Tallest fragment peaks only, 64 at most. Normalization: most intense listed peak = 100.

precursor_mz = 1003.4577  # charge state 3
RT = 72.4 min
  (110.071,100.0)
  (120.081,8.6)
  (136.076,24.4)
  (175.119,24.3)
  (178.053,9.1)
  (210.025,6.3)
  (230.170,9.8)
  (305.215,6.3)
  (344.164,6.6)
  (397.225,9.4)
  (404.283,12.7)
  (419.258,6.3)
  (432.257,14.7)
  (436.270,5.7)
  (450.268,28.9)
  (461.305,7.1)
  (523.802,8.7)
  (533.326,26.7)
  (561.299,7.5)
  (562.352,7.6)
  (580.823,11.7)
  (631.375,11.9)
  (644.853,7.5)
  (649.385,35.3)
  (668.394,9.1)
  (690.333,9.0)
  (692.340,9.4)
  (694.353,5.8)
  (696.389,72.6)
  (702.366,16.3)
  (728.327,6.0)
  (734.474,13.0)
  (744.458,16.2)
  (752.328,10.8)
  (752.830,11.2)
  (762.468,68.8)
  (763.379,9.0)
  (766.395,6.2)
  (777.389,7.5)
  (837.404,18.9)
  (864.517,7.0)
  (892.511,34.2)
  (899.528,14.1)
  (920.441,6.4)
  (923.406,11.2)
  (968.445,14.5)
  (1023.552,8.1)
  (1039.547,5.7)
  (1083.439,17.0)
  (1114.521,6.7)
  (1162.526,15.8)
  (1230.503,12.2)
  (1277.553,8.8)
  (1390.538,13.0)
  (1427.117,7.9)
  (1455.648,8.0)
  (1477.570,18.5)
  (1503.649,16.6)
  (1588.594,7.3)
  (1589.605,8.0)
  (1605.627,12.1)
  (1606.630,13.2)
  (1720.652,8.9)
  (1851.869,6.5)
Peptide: [+304.2071]-GVTSLHFNQDQSC[+57.0215]FC[+57.0215]C[+57.0215]AMETGVR - secure, 98%
Calculated mass: 3007.3370 Da
Mass error: +4.8 ppm
Explained intensity: 57%
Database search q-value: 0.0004
Measured neutral mass: 3007.351 Da
Order taken from the database: G1-V2, T20-V22
Matched peaks: immonium H (110.07); immonium F (120.08); y1 (175.12); whole tag (305.22); y4 (432.26); b6^2 (450.27); b2 (461.31); b7^2 (523.80); y5 (561.30); b3 (562.35); b8^2 (580.82); b4-H2O (631.38); b9^2 (644.85); b4 (649.39); y6 (692.34); b10^2 (702.37); a5 (734.47); b5-H2O (744.46); b5 (762.47); y7 (763.38); b11^2 (766.40); b6 (899.53); y8 (923.41); y9 (1083.44); y10 (1230.50); y11 (1390.54); y12 (1477.57); y13-NH3 (1588.59); y13-NH3+i (1589.61); y13 (1605.63); y13+i (1606.63); y14 (1720.65)

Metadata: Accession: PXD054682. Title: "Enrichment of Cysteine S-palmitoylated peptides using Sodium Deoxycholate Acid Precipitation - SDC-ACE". The study covers Acyrthosiphon pisum and Mus musculus. The sample: material: tissue membrane protein fraction (pooled TMT mix of six tissues); tmt channels: kidney, heart, brain, liver, brown adipose tissue, white adipose tissue (2 replicates each), tissue mixture; extract: SDC-ACE enriched de-palmitoylated peptides; method: TMTpro labelling, high pH RP fractionation, Orbitrap Exploris 480, HCD; fraction: high pH fraction 04. Cleaved with trypsin. The fragments were produced by HCD.